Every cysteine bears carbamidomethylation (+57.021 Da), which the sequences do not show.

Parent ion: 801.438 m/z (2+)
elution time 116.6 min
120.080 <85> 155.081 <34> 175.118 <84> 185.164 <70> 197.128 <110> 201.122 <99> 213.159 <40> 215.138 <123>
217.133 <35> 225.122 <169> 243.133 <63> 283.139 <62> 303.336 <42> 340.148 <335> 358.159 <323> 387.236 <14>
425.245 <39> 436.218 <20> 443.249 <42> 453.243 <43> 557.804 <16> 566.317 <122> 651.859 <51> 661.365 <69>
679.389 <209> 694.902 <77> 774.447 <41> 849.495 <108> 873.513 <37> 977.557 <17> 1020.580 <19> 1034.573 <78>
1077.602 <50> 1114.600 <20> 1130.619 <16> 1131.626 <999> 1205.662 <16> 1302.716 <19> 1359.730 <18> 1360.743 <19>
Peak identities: y1 +R = 175.118, y5 = 679.389, y7 +GL = 849.495, y8 +Q = 977.557, y9 +G = 1034.573, y10 +P = 1131.626, y10++ = 566.317, y12 +DI = 1359.730, b2 +EI = 243.133, b3 +D = 358.159, y10-NH3 = 1114.600, y10-NH3++ = 557.804, b2-H2O = 225.122, b3-H2O = 340.148, a2 = 215.138, internal PG = 155.081, internal PGQ = 283.139, internal PGQGL = 453.243, imm(F) = 120.080, y12 isotope = 1360.743
Putative peptide: EIDIPGQGLPFFLR (prob. 99%)
Calculated mass: 1600.8613 Da
Explained intensity: 76%
From protein: Mucin-4 (MUC4, A0A2B4RR96)
Location: 2139-2152
Neutral mass: 1600.861 Da
Residues the ladder does not order: E1-I2, G8-L9, P10-L13

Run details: Proteolytic enzyme: trypsin. For these measurements the instrument was Q Exactive HF.